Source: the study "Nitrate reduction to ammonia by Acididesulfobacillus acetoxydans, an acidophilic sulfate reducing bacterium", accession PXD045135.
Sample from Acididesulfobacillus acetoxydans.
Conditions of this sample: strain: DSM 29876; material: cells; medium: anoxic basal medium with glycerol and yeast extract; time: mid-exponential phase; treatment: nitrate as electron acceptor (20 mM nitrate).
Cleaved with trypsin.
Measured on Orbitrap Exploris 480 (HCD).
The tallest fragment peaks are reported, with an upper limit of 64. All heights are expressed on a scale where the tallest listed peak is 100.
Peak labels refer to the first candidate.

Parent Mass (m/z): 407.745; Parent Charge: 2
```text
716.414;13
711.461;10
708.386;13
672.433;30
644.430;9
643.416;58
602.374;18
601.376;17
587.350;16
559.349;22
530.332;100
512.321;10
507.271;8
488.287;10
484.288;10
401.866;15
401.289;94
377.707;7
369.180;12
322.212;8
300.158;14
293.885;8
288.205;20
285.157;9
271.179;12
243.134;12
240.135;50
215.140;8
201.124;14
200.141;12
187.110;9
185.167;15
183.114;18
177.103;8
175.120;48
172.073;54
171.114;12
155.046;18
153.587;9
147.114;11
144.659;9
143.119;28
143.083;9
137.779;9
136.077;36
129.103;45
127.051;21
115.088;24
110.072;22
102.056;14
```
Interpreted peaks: immonium E = 102.056, b2-17 = 155.046, b2 = 172.073, y1 = 175.120, LE-28 internal = 215.140, LE internal = 243.134, y2-17 = 271.179, b3 = 285.157, y2 = 288.205, y5^2+ = 322.212, y3 = 401.289, y4-18 = 512.321, y4 = 530.332, y5 = 643.416
Peptide call: GNLELLR, 85%; GNLEIIR, 10%
I/L variants: identical fragment masses.
Mods: none; Chemical formula: C35H63N11O11; Monoisotopic mass: 813.4709 Da; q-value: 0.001; Neutral mass: 813.475 Da; Order taken from the database: G1-N2